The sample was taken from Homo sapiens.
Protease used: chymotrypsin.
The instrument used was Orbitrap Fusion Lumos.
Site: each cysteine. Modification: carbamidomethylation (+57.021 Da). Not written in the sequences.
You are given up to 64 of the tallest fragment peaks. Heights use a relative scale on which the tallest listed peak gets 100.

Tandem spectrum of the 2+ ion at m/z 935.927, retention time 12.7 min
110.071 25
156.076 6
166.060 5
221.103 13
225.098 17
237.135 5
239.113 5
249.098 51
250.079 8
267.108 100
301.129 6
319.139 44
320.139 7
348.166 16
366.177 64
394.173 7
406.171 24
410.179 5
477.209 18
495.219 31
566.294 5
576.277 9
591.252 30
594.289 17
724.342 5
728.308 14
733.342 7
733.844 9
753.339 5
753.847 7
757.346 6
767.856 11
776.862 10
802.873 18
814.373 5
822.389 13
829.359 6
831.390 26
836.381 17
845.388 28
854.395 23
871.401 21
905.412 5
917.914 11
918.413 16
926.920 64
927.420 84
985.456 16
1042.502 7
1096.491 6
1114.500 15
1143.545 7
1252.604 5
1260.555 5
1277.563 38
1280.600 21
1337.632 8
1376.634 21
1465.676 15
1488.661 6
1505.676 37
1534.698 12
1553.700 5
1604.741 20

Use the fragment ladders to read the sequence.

The neutral mass of the precursor (m/z 935.927, 2+) is 1869.839 Da.

From a start of water plus a proton (19.018), the y ions read from the C-terminal end:
y2 319.139: +300.121 = maybe H + Y, or N + W; order not shown
y3 406.171: +87.032 = S
y5 591.252: +185.081 = maybe A + N, or G + Q; order not shown
y6 728.308: +137.056 = H
y7 829.359: +101.051 = T
y8 985.456: +156.097 = R
y9 1114.500: +129.044 = E
y10 1277.563: +163.063 = Y
y11 1376.634: +99.071 = V
y12 1505.676: +129.042 = E
y13 1604.741: +99.065 = V
Last y ion to MH+: 266.11 = maybe E + H; order not shown

b series, N-terminal residue first, counted from a proton (1.007):
b2 267.108: +266.101 = maybe E + H; order not shown
b3 366.177: +99.069 = V
b4 495.219: +129.042 = E
b5 594.289: +99.070 = V
b6 757.346: +163.057 = Y
b8 1042.502: +285.156 = maybe E + R, or V + W; order not shown
b9 1143.545: +101.043 = T
b10 1280.600: +137.055 = H
b11 1337.632: +57.032 = G
b12 1465.676: +128.044 = Q
Mass difference, last b ion to MH+ minus H2O: 387.16 = an open gap

These steps get as far as [266.101]VEVYERTHGQS[300.121], leaving the gaps open.

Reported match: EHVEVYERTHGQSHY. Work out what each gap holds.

- EH: calculated 266.102, observed 266.101
- HY: calculated 300.122, observed 300.121
Total: 1869.839 Da calculated, 1869.839 Da from the precursor.

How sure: secure, 99%
Fragment ions: imm. H (110.071), SH internal (225.098), HV internal (237.135), a2 (239.113), b2-H2O (249.098), b2 (267.108), y2-H2O (301.129), y2 (319.139), b3-H2O (348.166), b3 (366.177), y3 (406.171), HGQS internal (410.179), b4-H2O (477.209), b4 (495.219), a5 (566.294), b5-H2O (576.277), y5 (591.252), b5 (594.289), b12-H2O(2+) (724.342), y6 (728.308), b12(2+) (733.342), b12(2+) isotope (733.844), y12(2+) (753.339), y12(2+) isotope (753.847), b6 (757.346), b13-H2O(2+) (767.856), b13(2+) (776.862), y13(2+) (802.873), y7 (829.359), b14-H2O(2+) (836.381), b14(2+) (845.388), y14(2+) (871.401), prec-H2O(2+) (926.920), prec-NH3(2+) (927.420), y8 (985.456), b8 (1042.502), y9-H2O (1096.491), y9 (1114.500), b9 (1143.545), a10 (1252.604), y10 (1277.563), b10 (1280.600), b11 (1337.632), y11 (1376.634), b12 (1465.676), y12-NH3 (1488.661), y12 (1505.676), b13-H2O (1534.698), y13 (1604.741)